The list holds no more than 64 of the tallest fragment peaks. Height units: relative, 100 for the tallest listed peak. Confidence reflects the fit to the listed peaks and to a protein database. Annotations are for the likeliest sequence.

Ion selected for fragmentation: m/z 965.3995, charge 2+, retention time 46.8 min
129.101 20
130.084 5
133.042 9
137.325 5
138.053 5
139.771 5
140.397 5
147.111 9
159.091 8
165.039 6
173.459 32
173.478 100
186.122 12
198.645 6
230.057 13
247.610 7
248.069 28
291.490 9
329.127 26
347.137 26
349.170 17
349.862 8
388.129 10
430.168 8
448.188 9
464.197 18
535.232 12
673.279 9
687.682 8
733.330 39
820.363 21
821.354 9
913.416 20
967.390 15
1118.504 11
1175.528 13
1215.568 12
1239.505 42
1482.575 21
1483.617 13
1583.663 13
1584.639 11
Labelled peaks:
y1+ 147.111
y3+ 349.170
y4+ 464.197
y5+ 535.232
y7+ 733.330
y8+ 820.363
y9+ 967.390
y12+ 1239.505
y15+ 1583.663
b2+ 248.069
b3+ 347.137
b4+ 448.188
y1-H2O+ 129.101
y1-NH3+ 130.084
b2-H2O+ 230.057
b3-H2O+ 329.127
b4-H2O+ 430.168
b6-H2O+ 673.279
a1+ 133.042
imm(W) 159.091
Sequence: C(+57.02)SVTGWGNTM(+15.99)SPTADSDK
ID confidence: high
Modifications: carbamidomethylation on C1 and oxidation on M10
Bond coverage: 11 of 17
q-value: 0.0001
Precursor neutral mass: 1928.784 Da
Order not shown by the fragments: C1-S2, G5-W6, G7-T9, P12-T13, S16-D17

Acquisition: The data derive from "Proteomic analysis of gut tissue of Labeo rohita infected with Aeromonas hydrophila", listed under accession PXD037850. The biological source of the sample is Labeo rohita. Conditions of this sample: material: intestine tissue; treatment: vehicle (PBS injection); time: 48 hours post infection. Protein digestion was performed with trypsin. The fragmentation method was HCD, and the measurements were made on Orbitrap Fusion.